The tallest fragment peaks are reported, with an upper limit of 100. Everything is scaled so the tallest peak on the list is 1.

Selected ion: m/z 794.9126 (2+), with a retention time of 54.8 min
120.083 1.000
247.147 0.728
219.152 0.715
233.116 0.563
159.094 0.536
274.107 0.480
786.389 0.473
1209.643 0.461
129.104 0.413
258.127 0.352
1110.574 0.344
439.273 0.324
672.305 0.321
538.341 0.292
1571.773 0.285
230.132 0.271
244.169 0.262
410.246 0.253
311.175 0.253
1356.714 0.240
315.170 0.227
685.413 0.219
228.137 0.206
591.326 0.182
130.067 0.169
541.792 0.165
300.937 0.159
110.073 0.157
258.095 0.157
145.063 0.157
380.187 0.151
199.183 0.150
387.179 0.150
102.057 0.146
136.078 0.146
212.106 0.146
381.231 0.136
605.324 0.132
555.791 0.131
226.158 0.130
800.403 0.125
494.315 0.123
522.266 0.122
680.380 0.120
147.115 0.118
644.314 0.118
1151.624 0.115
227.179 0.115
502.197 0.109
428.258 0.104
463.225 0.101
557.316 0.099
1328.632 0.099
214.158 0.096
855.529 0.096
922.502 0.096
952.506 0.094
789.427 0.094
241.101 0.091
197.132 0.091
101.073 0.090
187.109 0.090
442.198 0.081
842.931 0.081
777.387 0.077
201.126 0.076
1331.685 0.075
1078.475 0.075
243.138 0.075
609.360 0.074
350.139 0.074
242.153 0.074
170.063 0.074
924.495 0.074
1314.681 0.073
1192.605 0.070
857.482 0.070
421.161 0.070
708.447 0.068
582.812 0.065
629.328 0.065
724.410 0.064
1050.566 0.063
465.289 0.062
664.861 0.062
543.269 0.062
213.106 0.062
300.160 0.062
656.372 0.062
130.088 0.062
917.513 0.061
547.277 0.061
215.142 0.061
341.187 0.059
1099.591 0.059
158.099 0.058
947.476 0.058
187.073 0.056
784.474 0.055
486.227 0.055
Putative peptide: WAEDGLKPNVVFVD
Confidence in the match: 0.99
Molecular formula: C74H109N17O22 | Theoretical neutral mass: 1587.7933 Da | Explained intensity: 38% | Cleavages seen: 7 of 13 | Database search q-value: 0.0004 | Neutral mass: 1587.811 Da | Residues the ladder does not order: W1-A2, E3-D4, G5-L6, P8-V10, V13-D14
Ion assignments:
| m/z | ion |
|---|---|
| 233.116 | y2+ |
| 380.187 | y3+ |
| 789.427 | y7+ |
| 917.513 | y8+ |
| 258.127 | b2+ |
| 502.197 | b4+ |
| 672.305 | b6+ |
| 800.403 | b7+ |
| 1110.574 | b10+ |
| 555.791 | b10++ |
| 1209.643 | b11+ |
| 605.324 | b11++ |
| 1356.714 | b12+ |
| 1314.681 | y12-NH3+ |
| 547.277 | b10-NH3++ |
| 1192.605 | b11-NH3+ |
| 230.132 | a2+ |
| 644.314 | a6+ |
| 311.175 | internal PNV |
| 410.246 | internal PNVV |
| 439.273 | internal KPNV |
| 557.316 | internal PNVVF |
| 102.057 | E immonium |
| 120.083 | F immonium |
| 159.094 | W immonium |

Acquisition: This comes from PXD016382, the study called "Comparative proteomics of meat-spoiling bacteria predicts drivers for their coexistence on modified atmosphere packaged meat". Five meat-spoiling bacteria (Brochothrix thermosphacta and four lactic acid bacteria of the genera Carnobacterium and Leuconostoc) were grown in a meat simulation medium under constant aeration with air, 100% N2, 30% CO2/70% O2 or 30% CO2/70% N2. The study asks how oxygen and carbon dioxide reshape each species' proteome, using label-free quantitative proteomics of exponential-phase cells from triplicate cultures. Sample details: material: bacterial cells; medium: meat simulation medium; time: exponential growth phase. Digested with trypsin. Recorded with HCD fragmentation (instrument: Q Exactive HF-X).